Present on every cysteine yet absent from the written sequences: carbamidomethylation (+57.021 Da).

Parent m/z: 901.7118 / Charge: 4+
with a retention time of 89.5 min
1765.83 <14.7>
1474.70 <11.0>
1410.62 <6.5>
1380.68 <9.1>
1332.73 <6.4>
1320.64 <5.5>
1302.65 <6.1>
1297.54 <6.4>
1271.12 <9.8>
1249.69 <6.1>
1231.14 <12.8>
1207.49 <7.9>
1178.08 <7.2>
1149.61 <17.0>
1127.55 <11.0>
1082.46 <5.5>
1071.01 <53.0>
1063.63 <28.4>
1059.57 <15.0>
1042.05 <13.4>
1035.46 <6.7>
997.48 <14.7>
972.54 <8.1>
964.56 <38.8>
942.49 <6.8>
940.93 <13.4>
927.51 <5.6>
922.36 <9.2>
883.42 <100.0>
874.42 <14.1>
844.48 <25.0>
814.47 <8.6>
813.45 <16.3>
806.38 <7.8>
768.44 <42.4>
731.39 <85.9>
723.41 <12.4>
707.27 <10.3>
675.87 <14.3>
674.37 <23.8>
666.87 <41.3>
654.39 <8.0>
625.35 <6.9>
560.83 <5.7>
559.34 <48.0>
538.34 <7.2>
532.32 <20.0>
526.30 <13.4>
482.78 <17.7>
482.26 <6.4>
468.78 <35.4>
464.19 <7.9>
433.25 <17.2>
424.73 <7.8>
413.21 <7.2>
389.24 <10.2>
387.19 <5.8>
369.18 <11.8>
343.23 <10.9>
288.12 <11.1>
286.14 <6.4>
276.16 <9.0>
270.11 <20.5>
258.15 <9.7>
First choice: VANQLKNPVVGETIFIDPGHGDQDSGAIGN[Deamidated]GLLEK, 99%
Monoisotopic mass: 3602.8217 Da | Precursor error: -1.0 ppm | Explained intensity: 81% | Source protein: N-acetylmuramoyl-L-alanine amidase LytC (lytC, Q02114) | Residues the ladder does not order: V1-Q4, P18-G19, G21-D22, Q23-D24, G26-A27, G31-L32, E34-K35
Fragment ions:
* 883.42 = y18^2
* 731.39 = y7
* 1071.01 = y21^2
* 559.34 = y5
* 768.44 = b7
* 666.87 = b13-18^2
* 964.56 = b9
* 1063.63 = b10
* 844.48 = y8
* 674.37 = y6
* 270.11 = int DPG
* 532.32 = b10^2
* 482.78 = b9^2
* 433.25 = b8^2
* 1059.57 = y11
* 1765.83 = y18
* 997.48 = y20^2
* 675.87 = b13^2
* 874.42 = y18-18^2
* 526.30 = b5
* 940.93 = y19^2
* 723.41 = b14-18^2
* 288.12 = int GET
* 1474.70 = y15
* 1127.55 = y22^2
* 389.24 = y3
* 1271.12 = y25^2
* 258.15 = y2-18
* 1380.68 = b27^2
* 276.16 = y2
* 972.54 = y10
* 654.39 = b6
* 464.19 = int PGHGD
* 424.73 = b8-17^2
* 806.38 = y16^2
* 413.21 = b4
* 1178.08 = y23^2
* 625.35 = b12^2
* 286.14 = int VGE
* 1332.73 = b13-18
* 482.26 = int PVVGE
* 1302.65 = y13
* 1249.69 = b12
* 387.19 = int VGET
* 560.83 = b11^2
* 1320.64 = y26^2

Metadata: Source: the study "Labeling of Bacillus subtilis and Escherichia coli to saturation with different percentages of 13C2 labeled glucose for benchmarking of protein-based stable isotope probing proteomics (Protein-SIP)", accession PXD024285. The study covers Escherichia coli and Bacillus subtilis subsp. subtilis 6051-HGW. Sample details: strain: ATCC 6051; material: cells; medium: Bacillus minimal medium with glucose; treatment: glucose-2-13C labeling; dose: 0% 13C2 glucose (natural abundance). The peptides come from proteins digested with trypsin. The measurements used Q Exactive Plus as the mass spectrometer and HCD for fragmentation.